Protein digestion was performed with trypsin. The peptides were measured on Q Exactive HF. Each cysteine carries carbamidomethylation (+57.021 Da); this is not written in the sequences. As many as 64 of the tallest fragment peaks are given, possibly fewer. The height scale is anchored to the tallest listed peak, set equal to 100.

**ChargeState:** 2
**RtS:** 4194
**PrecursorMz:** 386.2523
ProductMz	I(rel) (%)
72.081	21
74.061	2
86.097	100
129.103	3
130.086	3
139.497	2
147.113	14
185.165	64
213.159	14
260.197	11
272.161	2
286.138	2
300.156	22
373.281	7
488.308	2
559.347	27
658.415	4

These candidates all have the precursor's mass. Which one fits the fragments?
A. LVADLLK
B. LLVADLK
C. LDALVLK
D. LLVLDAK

Candidate A, LVADLLK.

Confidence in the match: very strong, 99%
Assigned peaks: y1 147.113; y2 260.197; y3 373.281; y4 488.308; y5 559.347; y6 658.415; b2 213.159; y1-H2O 129.103; y1-NH3 130.086; a2 185.165; int VAD 286.138; int ADL 300.156; immonium V 72.081; immonium L/I 86.097